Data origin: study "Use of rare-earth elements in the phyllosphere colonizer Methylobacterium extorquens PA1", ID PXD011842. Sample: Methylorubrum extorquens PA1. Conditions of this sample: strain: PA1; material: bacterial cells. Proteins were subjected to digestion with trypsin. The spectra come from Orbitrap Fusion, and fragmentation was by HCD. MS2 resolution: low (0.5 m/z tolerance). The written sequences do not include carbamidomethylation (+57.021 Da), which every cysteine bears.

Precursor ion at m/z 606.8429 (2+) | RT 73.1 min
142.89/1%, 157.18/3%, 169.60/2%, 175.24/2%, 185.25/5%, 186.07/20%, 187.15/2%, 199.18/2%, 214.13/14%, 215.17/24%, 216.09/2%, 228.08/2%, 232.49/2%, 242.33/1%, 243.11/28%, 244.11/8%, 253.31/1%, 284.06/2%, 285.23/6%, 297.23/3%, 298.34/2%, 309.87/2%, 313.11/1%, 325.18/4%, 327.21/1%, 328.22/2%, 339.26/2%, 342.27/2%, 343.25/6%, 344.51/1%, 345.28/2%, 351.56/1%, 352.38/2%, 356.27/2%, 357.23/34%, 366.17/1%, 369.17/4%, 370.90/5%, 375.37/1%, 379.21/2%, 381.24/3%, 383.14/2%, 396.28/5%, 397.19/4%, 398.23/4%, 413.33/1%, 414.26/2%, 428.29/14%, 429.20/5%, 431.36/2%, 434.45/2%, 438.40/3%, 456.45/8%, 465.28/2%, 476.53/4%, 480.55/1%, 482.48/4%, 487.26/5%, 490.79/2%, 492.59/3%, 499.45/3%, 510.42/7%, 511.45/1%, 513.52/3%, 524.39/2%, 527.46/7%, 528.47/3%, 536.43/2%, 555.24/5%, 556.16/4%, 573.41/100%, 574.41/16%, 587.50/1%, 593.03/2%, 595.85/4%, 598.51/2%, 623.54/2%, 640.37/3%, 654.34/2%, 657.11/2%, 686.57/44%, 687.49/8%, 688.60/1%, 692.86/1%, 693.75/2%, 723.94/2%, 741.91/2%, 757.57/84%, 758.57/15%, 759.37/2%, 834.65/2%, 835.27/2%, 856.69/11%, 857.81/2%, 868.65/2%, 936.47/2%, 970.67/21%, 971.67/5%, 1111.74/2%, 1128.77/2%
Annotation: 157.18 -> y1-H2O; 214.13 -> y2-H2O; 215.17 -> a2 or y2-NH3; 243.11 -> b2; 339.26 -> b3-H2O; 357.23 -> b3; 428.29 -> a4; 438.40 -> b4-H2O; 456.45 -> b4; 476.53 -> y4; 499.45 -> a5; 510.42 -> b5-NH3; 511.45 -> b5-NH3 M+1; 527.46 -> b5; 528.47 -> b5 M+1; 573.41 -> y5; 574.41 -> y5 M+1; 623.54 -> b6-NH3; 640.37 -> b6; 686.57 -> y6; 687.49 -> y6 M+1; 757.57 -> y7; 758.57 -> y7 M+1; 856.69 -> y8; 857.81 -> y8 M+1; 868.65 -> b8; 970.67 -> y9; 971.67 -> y9 M+1
Sequences that fit:
1. LENVALPMLGR, probability 99%
Calculated mass: 1211.6696 Da
Explained intensity: 70%
Bonds covered: 7 of 10
Residues whose order the peaks leave open: L1-E2, L9-R11